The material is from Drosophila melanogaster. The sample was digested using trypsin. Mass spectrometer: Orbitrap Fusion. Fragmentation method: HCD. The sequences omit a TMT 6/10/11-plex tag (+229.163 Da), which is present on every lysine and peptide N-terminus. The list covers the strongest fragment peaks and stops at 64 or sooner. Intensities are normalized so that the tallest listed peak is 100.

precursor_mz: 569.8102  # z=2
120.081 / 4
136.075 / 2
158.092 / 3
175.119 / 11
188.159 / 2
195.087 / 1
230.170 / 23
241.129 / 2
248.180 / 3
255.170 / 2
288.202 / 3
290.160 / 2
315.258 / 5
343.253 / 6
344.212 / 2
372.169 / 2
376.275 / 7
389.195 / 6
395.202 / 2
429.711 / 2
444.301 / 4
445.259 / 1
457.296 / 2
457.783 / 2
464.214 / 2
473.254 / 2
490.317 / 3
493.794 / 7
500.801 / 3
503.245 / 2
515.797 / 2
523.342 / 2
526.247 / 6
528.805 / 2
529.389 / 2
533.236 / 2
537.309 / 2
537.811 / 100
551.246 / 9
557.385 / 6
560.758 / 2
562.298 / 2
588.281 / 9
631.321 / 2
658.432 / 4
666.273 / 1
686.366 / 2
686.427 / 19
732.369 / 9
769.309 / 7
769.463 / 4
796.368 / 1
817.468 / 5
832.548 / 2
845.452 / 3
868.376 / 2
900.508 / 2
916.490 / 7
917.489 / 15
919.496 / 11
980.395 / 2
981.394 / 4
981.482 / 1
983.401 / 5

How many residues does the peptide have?
7 residues long.

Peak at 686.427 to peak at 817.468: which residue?
The spacing comes out at 131.041. That corresponds to methionine (M), residue mass 131.040.

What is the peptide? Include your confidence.
ITLEMM[+15.9949]R (95%)

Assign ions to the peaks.
158.092 y1-NH3+, 175.119 y1+, 230.170 intact tag, 315.258 a1+, 343.253 b1+, 389.195 y3-CH4SO+, 444.301 b2+, 529.389 a3+, 537.811 prec-CH4SO++, 557.385 b3+, 631.321 y5-CH4SO+, 658.432 a4+, 686.427 b4+, 732.369 y6-CH4SO+, 796.368 y6+, 817.468 b5+, 900.508 b6-CH4SO+

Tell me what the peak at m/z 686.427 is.
The signal at m/z 686.427 corresponds to b4+, namely the first 4 residues (ITLE), charge 1+.

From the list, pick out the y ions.
y1 and y6.

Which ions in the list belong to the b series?
b1, b2, b3, b4 and b5.

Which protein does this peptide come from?
Proline dehydrogenase 1, mitochondrial (slgA, Q04499), residues 461 to 467.